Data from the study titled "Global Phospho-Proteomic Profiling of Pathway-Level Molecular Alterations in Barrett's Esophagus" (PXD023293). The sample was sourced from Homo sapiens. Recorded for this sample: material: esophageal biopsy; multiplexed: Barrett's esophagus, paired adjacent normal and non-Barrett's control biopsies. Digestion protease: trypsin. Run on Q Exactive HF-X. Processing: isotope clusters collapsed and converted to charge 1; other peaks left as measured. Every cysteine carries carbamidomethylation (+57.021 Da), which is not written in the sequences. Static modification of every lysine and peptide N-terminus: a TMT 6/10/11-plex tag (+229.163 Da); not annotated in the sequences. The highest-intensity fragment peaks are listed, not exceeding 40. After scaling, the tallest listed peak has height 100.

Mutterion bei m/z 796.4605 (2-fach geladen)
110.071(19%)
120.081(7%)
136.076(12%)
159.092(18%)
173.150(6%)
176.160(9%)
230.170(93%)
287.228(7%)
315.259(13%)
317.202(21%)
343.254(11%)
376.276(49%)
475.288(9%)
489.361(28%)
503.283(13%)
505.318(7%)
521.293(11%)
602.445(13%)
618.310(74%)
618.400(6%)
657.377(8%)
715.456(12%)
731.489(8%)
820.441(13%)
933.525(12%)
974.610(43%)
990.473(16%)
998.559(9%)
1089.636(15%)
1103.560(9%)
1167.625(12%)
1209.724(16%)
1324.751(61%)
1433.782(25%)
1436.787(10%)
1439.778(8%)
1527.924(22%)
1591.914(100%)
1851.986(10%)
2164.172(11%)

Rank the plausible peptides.
1. SWN(deam)GSVEILK	0.99

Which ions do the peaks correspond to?
y(1) 376.276; y(2) 489.361; y(3) 602.445; y(4) 731.489; y(7) 974.610; y(8) 1089.636; b(1) 317.202; b(2) 503.283; b(3) 618.310; b(7) 990.473; b(8) 1103.560; a(2) 475.288; precursor 1591.914; imm(W) 159.092; cleaved tag 230.170

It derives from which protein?
Protein-glutamine gamma-glutamyltransferase E (TGM3, Q08188), residues 249 to 258.

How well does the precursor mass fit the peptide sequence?
The theoretical value, m/z 796.4584, yields a relative error of +2.6 ppm.

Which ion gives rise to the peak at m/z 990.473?
m/z 990.473 corresponds to b(7), i.e. the first 7 residues (SWNGSVE), charge 1+.

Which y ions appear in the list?
y1, y2, y3, y4, y7 and y8.